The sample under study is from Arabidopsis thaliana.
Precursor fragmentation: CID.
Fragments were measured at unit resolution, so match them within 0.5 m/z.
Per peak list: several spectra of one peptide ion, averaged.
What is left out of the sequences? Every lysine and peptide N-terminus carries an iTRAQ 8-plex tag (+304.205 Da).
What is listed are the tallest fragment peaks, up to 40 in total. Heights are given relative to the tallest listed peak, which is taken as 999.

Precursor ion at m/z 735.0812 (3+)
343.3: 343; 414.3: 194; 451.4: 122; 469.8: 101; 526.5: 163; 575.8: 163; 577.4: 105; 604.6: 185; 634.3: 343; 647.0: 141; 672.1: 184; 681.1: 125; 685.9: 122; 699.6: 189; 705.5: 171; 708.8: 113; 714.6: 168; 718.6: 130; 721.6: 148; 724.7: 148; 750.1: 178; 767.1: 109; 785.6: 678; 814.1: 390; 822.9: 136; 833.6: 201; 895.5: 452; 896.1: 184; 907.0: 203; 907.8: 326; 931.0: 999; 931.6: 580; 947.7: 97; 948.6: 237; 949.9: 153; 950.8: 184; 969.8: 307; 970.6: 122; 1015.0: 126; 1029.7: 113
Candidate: LNHGVLLVGYGAAGYAPAR - near certain, 99%
Molecular formula: C94[13C]7H159N28[15N]O26 | Bonds covered: 9 of 18 | Protein: Cysteine protease RD19A (RD19A, P43296) | Location: 300-318 | Residues whose order the peaks leave open: L1-L7, V8-G9, P17-R19
Marked peaks: {"y3": 343.3, "y4": 414.3, "b7 2+": 526.5, "y5": 577.4, "b9 2+": 604.6, "y6": 634.3, "b10 2+": 685.9, "y7": 705.5, "b11 2+": 714.6, "b12 2+": 750.1, "b13 2+": 785.6, "b14 2+": 814.1, "y9": 833.6, "b15 2+": 895.5, "b16 2+": 931.0}